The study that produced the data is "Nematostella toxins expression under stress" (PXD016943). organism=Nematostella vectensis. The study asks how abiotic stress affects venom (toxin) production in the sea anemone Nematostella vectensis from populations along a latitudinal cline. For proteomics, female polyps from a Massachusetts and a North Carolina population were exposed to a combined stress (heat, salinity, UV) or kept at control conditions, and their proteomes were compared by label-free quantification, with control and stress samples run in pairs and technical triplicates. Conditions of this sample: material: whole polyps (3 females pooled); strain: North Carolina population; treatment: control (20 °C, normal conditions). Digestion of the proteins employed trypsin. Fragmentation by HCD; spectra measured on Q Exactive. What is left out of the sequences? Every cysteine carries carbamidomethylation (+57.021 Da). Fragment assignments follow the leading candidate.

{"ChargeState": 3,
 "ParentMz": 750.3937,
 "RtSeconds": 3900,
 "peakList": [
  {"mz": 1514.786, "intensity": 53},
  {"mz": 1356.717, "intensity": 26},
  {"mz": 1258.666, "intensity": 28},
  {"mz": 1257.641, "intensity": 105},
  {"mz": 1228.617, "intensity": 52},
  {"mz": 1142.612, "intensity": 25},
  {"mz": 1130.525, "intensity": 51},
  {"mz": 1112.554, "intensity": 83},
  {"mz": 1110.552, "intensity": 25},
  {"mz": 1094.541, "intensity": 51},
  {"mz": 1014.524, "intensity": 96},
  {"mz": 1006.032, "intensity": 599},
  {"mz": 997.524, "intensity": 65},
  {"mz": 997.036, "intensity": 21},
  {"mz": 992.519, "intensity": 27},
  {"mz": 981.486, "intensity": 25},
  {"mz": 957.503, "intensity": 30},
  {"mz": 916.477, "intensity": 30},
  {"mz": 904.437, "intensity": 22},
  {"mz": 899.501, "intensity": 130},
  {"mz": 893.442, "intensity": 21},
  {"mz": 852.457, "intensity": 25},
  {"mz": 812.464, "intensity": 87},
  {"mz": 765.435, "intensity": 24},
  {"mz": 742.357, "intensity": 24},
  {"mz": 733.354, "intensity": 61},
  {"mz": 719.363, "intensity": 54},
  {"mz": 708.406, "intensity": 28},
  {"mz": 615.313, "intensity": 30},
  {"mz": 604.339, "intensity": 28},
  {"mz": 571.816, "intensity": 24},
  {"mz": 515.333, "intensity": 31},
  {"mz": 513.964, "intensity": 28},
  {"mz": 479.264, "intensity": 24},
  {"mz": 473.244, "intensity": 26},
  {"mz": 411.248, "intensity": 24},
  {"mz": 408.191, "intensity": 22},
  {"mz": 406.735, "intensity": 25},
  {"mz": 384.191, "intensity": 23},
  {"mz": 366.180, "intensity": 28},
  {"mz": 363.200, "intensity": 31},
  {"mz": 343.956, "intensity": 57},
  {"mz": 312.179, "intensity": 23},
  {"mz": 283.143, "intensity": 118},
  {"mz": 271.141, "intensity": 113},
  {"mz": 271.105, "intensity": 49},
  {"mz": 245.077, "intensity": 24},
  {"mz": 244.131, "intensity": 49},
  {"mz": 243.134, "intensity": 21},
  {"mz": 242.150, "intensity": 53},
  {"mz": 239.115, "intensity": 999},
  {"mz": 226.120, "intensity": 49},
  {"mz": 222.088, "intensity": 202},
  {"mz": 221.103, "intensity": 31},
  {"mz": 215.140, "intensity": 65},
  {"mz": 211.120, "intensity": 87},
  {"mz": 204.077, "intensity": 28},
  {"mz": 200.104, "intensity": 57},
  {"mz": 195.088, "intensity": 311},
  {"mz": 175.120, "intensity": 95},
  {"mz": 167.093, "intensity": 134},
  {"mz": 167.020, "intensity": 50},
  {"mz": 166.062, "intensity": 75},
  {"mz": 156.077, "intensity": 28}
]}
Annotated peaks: y1 at 175.120 | y5 at 515.333 | y8 at 812.464 | y8++ at 406.735 | y9 at 899.501 | y10 at 1014.524 | y11 at 1142.612 | y11++ at 571.816 | y12 at 1257.641 | y13 at 1356.717 | y15 at 1514.786 | y19++ at 957.503 | y20++ at 1006.032 | b2 at 239.115 | b9 at 893.442 | b10 at 992.519 | b20++ at 981.486 | y20-NH3++ at 997.524 | b2-H2O at 221.103 | a2 at 211.120 | internal-TI at 215.140 | internal-EI at 243.134 | internal-DK at 244.131 | internal-PGQ at 283.143 | internal-PGQT at 384.191
Best match: THPGQTISAVDKDSPAEIGGLR
Assignment confidence: 99%
Mods: none | Elemental formula: C95H157N29O34 | Mass error: +6.4 ppm | Backbone bonds with an ion: 12 of 21 | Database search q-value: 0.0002 | Protein match: PDZ domain-containing protein (NEMVEDRAFT_v1g29735, A7S1S4) | Residues: 17-38 | Taxon: Nematostella vectensis | Measured neutral mass: 2248.159 Da